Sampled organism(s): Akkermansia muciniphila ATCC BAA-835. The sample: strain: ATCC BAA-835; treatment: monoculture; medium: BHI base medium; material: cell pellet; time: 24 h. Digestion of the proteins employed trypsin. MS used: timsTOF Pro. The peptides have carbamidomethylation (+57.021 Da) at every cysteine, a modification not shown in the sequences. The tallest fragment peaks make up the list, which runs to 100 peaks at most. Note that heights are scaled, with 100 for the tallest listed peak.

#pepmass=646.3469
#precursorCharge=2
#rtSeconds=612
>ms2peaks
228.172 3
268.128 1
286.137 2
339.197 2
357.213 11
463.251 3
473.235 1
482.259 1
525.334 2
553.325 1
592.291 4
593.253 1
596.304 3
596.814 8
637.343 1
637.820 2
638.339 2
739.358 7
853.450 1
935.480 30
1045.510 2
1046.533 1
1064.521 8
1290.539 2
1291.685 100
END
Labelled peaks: 463.251 y4, 592.291 y5 +E, 739.358 y6 +F, 935.480 y8 +PV, 1064.521 y9 +E, 596.814 y10++ +K, 228.172 b2 +VK, 357.213 b3 +E, 553.325 b5 +PV, 339.197 b3-H2O, 525.334 a5, 637.343 precursor-H2O++, 1291.685 precursor, 473.235 EPVF internal
Call: VKEPVFESQTK 99%
Elemental formula: C58H94N14O19 | Precursor error: -2.1 ppm | Cleavages seen: 6 of 10 | Source protein: DNA topoisomerase (ATP-hydrolyzing) (Amuc_1194, B2URD4) | Protein positions: 301-311 | Measured neutral mass: 1290.679 Da | Stretches of unproven order: P4-V5, S8-K11